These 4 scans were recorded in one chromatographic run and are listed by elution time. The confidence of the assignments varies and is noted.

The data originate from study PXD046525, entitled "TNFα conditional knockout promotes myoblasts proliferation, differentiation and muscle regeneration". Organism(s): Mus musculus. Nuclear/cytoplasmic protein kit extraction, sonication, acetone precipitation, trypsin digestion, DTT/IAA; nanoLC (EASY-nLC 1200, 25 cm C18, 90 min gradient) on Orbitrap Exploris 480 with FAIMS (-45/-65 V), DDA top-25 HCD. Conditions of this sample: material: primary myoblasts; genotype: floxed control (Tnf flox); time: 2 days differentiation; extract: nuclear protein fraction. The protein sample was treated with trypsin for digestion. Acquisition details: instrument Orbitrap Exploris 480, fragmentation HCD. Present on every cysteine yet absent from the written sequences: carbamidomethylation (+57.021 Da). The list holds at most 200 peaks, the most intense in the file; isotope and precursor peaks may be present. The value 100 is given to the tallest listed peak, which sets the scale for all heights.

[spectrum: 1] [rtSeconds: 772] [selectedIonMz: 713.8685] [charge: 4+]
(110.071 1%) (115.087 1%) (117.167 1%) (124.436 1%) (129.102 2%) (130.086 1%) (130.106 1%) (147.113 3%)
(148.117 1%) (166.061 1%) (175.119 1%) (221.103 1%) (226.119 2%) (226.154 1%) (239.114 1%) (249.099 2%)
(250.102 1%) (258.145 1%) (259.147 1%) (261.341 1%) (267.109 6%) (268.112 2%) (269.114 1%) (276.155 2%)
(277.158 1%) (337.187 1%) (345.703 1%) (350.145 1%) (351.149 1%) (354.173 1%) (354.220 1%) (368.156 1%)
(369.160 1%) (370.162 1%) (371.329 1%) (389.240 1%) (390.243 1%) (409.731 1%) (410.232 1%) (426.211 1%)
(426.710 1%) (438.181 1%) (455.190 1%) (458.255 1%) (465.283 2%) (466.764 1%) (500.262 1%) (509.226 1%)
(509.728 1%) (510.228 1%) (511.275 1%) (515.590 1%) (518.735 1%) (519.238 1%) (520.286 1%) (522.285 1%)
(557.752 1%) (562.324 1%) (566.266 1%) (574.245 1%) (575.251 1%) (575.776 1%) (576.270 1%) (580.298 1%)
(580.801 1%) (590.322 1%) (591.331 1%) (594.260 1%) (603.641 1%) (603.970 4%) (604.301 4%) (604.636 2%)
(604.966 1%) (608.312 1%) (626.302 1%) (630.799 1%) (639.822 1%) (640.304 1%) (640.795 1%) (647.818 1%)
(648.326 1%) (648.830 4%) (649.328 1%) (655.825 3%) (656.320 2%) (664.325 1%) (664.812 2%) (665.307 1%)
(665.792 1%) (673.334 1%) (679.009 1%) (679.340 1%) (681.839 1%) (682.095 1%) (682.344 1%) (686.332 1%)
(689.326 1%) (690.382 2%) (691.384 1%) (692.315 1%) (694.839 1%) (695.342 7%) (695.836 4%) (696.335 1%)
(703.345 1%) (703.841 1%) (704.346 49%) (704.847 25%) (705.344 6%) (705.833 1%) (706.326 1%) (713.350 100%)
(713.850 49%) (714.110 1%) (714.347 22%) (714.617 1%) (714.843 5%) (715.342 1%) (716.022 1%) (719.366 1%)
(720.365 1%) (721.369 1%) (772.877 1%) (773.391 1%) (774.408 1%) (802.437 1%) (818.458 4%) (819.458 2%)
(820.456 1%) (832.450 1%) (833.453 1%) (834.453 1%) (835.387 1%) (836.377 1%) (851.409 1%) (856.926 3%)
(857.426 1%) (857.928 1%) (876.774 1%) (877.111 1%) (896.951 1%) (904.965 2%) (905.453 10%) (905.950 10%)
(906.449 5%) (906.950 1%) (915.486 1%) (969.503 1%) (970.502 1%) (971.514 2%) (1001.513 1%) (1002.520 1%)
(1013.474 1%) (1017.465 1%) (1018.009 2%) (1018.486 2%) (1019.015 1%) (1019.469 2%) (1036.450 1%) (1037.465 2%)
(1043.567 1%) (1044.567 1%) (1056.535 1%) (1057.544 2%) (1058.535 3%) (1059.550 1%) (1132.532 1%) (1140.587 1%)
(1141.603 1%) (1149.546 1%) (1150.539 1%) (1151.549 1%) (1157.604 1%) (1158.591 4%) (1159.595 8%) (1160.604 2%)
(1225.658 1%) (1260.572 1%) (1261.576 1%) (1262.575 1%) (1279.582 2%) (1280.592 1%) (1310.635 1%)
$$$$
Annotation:
  175.119 y1
  511.275 y4
  626.302 y5
  851.409 y7
  426.211 y7++
  1310.635 y11
  655.825 y11++
  772.877 y13++
  515.590 y13+++
  856.926 y15++
  905.453 y16++
  603.970 y16+++
  1018.009 y18++
  679.009 y18+++
  226.154 b2
  465.283 b5
  345.703 b7++
  818.458 b8
  409.731 b8++
  458.255 b9++
  1043.567 b10
  522.285 b10++
  1001.513 b19++
  896.951 y16-NH3++
  337.187 b7-NH3++
  500.262 PPAPH internal
  110.071 imm H
  410.232 b8++ M+1
  426.710 y7++ M+1
  604.301 y16+++ M+1
  604.636 y16+++ M+2
  604.966 y16+++ M+3
  679.340 y18+++ M+1
  819.458 b8 M+1
  820.456 b8 M+2
  857.426 y15++ M+1
  857.928 y15++ M+2
  905.950 y16++ M+1
  906.449 y16++ M+2
  906.950 y16++ M+3
  1044.567 b10 M+1
Best candidate: KPPAAPQQPQPPAPHPPQHPQN[Deamidated]QAHR
Chance of being right: 95%
Share of listed intensity explained: 15%
Protein match: Cytoskeleton-associated protein 4 (Ckap4, Q8BMK4)

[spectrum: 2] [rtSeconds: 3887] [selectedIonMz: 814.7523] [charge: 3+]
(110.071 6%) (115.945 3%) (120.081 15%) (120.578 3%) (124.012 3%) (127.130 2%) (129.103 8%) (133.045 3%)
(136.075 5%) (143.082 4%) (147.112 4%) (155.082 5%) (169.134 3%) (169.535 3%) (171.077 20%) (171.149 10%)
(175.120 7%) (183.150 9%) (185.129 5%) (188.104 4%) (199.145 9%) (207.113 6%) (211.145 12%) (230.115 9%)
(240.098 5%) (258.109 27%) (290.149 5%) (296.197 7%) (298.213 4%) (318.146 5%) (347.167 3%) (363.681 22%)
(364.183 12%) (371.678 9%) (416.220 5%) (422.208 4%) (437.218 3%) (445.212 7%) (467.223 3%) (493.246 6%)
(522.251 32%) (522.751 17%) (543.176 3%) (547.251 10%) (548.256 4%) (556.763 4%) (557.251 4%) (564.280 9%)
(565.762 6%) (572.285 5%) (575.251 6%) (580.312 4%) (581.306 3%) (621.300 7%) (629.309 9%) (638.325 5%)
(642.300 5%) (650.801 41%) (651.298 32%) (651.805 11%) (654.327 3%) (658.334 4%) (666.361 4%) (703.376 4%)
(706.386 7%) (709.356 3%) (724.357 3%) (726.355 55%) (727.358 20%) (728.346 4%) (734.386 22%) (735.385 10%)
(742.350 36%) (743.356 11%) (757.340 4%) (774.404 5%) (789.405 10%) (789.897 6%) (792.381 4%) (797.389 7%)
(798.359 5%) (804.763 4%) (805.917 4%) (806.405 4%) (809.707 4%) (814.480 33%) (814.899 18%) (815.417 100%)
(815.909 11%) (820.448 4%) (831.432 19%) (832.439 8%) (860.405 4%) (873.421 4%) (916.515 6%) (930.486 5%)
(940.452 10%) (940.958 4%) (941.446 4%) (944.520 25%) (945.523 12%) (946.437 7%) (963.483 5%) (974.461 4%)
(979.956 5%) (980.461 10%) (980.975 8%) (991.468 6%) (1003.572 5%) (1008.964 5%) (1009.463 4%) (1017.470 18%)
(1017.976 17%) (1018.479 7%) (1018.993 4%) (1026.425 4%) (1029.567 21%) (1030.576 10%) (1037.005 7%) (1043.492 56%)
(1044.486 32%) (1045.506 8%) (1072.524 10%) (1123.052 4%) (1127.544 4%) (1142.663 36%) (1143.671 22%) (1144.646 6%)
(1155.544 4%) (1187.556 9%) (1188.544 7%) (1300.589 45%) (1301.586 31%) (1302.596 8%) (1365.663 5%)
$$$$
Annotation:
  175.120 y1
  290.149 y2
  347.167 y3
  572.285 y5
  629.309 y6
  742.350 y7
  371.678 y7++
  445.212 y8++
  946.437 y9
  1043.492 y10
  522.251 y10++
  565.762 y11++
  1187.556 y12
  1300.589 y13
  650.801 y13++
  940.452 y20++
  1017.470 y22++
  199.145 b2
  296.197 b3
  1029.567 b12
  1142.663 b13
  556.763 y11-H2O++
  557.251 y11-NH3++
  642.300 y13-NH3++
  1008.964 y22-NH3++
  171.149 a2
  143.082 AA internal
  155.082 PG internal
  171.077 P[Oxidation]G internal
  183.150 PL-CO internal
  211.145 PL internal
  240.098 P[Oxidation]GS-H2O internal
  258.109 P[Oxidation]GS internal
  318.146 GFP[Oxidation] internal
  422.208 PGPP[Oxidation]G internal
  467.223 PP[Oxidation]GAAG internal
  120.081 imm F
  522.751 y10++ M+1
  651.298 y13++ M+1
  651.805 y13++ M+2
  743.356 y7 M+1
  940.958 y20++ M+1
  1009.463 y22-NH3++ M+1
  1017.976 y22++ M+1
  1018.479 y22++ M+2
  1030.576 b12 M+1
  1044.486 y10 M+1
  1143.671 b13 M+1
  1301.586 y13 M+1
  1302.596 y13 M+2
Best candidate: VVPLPGPP[Oxidation]GAAGLP[Oxidation]GSPGFP[Oxidation]GPQGDR
Chance of being right: 60%
Runners-up: VVPLPGPP[Oxidation]GAAGLP[Oxidation]GSP[Oxidation]GFPGPQGDR (5%); VVPLP[Oxidation]GPPGAAGLP[Oxidation]GSPGFP[Oxidation]GPQGDR (5%); none of these (30%)
The site of the modification is ambiguous.

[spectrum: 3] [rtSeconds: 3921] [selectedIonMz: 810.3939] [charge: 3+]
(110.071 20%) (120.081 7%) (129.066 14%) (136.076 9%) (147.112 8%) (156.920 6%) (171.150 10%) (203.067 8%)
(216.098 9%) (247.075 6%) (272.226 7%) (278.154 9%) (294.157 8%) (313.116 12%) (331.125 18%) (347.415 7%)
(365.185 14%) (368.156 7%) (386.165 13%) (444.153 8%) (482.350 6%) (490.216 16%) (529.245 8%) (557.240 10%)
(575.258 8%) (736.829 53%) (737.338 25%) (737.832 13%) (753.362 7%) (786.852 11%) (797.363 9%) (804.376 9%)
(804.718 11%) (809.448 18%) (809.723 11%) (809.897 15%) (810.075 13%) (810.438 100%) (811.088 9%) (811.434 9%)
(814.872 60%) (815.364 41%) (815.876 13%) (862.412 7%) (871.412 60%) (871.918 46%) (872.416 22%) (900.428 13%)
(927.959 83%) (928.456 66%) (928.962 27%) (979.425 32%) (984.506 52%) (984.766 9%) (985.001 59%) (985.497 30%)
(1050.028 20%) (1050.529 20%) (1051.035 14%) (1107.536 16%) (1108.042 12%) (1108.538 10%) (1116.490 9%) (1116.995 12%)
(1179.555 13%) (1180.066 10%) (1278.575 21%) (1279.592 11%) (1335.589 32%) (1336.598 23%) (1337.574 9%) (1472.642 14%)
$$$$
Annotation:
  147.112 y1
  278.154 y2
  365.185 y3
  979.425 y8
  490.216 y8++
  1278.575 y11
  1335.589 y12
  1472.642 y13
  736.829 y13++
  814.872 y15++
  871.412 y16++
  927.959 y17++
  984.506 y18++
  1050.028 y19++
  1107.536 y20++
  1179.555 y22++
  129.066 b2
  216.098 b3
  331.125 b4
  575.258 b6
  862.412 y16-H2O++
  313.116 b4-H2O
  444.153 b5-H2O
  557.240 b6-H2O
  804.376 prec-H2O+++
  203.067 SN[Deamidated] internal
  247.075 N[Deamidated]M internal
  294.157 GVH internal
  110.071 imm H
  871.918 y16++ M+1
  872.416 y16++ M+2
  928.456 y17++ M+1
  928.962 y17++ M+2
  985.001 y18++ M+1
  985.497 y18++ M+2
  1050.529 y19++ M+1
  1051.035 y19++ M+2
  1108.042 y20++ M+1
  1108.538 y20++ M+2
  1180.066 y22++ M+1
  1336.598 y12 M+1
Best candidate: AGSN[Deamidated]MLLIGVHGPTTPCEEVSMK
Chance of being right: 99%
Share of listed intensity explained: 69%
Protein match: Filamin-B (Flnb, Q80X90)

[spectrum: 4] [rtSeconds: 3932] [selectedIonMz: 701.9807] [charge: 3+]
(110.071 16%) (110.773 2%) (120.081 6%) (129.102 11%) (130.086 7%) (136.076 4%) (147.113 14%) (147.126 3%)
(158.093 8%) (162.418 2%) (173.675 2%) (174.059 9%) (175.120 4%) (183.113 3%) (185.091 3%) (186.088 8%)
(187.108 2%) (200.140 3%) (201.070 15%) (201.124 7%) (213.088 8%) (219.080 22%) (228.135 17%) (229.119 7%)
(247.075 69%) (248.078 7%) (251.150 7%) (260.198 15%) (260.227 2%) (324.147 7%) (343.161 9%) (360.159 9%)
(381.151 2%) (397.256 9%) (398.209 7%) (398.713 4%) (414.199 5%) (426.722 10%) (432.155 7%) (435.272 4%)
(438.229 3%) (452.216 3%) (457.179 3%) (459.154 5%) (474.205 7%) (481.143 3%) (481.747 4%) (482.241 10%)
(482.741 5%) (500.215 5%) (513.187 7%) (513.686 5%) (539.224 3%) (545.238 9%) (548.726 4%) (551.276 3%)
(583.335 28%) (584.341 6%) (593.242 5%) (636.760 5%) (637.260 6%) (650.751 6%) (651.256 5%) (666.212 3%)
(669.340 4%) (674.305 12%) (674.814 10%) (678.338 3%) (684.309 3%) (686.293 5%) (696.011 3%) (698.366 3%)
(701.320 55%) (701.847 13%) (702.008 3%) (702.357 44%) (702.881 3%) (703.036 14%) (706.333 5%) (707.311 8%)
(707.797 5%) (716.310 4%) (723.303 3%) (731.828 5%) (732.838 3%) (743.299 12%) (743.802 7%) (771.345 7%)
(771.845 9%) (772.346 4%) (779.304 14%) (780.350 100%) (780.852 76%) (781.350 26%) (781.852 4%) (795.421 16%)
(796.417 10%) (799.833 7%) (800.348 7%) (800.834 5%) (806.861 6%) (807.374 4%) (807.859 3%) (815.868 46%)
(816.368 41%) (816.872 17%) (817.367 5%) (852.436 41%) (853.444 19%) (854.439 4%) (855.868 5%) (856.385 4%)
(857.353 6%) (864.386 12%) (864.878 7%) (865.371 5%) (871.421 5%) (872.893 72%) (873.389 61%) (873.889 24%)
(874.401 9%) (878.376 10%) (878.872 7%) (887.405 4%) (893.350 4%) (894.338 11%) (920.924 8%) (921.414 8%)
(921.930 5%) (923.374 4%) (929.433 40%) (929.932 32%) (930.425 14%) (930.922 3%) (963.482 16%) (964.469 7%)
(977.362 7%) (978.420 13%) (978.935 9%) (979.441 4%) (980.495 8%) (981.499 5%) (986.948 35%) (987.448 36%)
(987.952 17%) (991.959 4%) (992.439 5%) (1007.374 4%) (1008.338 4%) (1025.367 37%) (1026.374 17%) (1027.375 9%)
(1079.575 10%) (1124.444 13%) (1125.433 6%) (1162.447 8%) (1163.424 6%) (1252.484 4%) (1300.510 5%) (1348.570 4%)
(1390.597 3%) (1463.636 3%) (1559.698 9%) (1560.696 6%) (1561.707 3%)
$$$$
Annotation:
  147.113 y1
  260.198 y2
  397.256 y3
  583.335 y4
  698.366 y5
  795.421 y6
  398.209 y6++
  852.436 y7
  426.722 y7++
  980.495 y8
  1079.575 y9
  674.305 y11++
  731.828 y12++
  1559.698 y13
  780.350 y13++
  815.868 y14++
  872.893 y15++
  929.433 y16++
  986.948 y17++
  247.075 b2
  360.159 b3
  474.205 b4
  545.238 b5
  1025.367 b9
  1124.444 b10
  1252.484 b11
  129.102 y1-H2O
  130.086 y1-NH3
  963.482 y8-NH3
  481.747 y8-H2O++
  482.241 y8-NH3++
  723.303 y12-NH3++
  771.345 y13-H2O++
  771.845 y13-NH3++
  806.861 y14-H2O++
  864.386 y15-NH3++
  920.924 y16-NH3++
  978.420 y17-NH3++
  457.179 b4-NH3
  1008.338 b9-NH3
  219.080 a2
  158.093 NA-CO internal
  185.091 PD-CO internal
  186.088 NA internal
  200.140 IN-CO internal
  201.124 DI-CO internal
  213.088 PD internal
  228.135 IN internal
  229.119 DI internal
  251.150 HL internal
  324.147 WH internal
  343.161 DIN internal
  414.199 DINA internal
  110.071 imm H
  248.078 b2 M+1
  398.713 y6++ M+1
  482.741 y8-NH3++ M+1
  584.341 y4 M+1
  772.346 y13-NH3++ M+1
  780.852 y13++ M+1
  781.350 y13++ M+2
  781.852 y13++ M+3
  816.368 y14++ M+1
  816.872 y14++ M+2
  817.367 y14++ M+3
  853.444 y7 M+1
  873.389 y15++ M+1
  873.889 y15++ M+2
  929.932 y16++ M+1
  981.499 y8 M+1
  987.448 y17++ M+1
  987.952 y17++ M+2
  1026.374 b9 M+1
  1027.375 b9 M+2
  1560.696 y13 M+1
  1561.707 y13 M+2
Best candidate: MDINAPDMDVQGPDWHLK + a sodium ion in place of a proton (+21.982 Da) (site open)
Chance of being right: 90%
Protein match: AHNAK nucleoprotein (Ahnak, E9Q616)